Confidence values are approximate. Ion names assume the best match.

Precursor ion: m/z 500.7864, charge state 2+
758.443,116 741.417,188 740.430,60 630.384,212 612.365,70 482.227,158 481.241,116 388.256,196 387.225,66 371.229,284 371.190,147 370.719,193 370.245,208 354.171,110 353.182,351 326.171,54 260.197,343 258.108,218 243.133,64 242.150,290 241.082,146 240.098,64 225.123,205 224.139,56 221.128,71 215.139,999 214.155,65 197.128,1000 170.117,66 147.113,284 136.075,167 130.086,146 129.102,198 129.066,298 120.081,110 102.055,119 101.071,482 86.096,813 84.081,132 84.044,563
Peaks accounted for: 215.139 is a2 | 86.096 is L/I immonium | 84.044 is E-H2O immonium | 101.071 is Q immonium | 353.182 is b3-H2O | 260.197 is y2 | 242.150 is LQ internal | 147.113 is y1 | 371.229 is y3-NH3 | 258.108 is QE internal | 630.384 is y5 | 370.245 is y3-H2O | 225.123 is b2-H2O | 129.102 is y1-H2O | 388.256 is y3 | 370.719 is y6-H2O++ | 741.417 is y6-NH3 | 482.227 is b4-H2O | 371.190 is b3 | 130.086 is y1-NH3 | 84.081 is K-NH3 immonium | 102.055 is a1 | 758.443 is y6 | 354.171 is b3-NH3 | 612.365 is y5-H2O | 214.155 is LQ-CO internal | 243.133 is b2 | 240.098 is QE-H2O internal | 740.430 is y6-H2O
Hits:
1) ELQEIQLK | 50%
2) EIQEIQLK | 50%
Precursor neutral mass: 999.558 Da

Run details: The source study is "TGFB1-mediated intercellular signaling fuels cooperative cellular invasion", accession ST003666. Origin (species): Homo sapiens. Sample conditions: material: conditioned medium; strain: leader subpopulation. Enzyme: trypsin. MS/MS on Thermo Orbitrap Fusion Lumos Tribrid, fragmentation by HCD.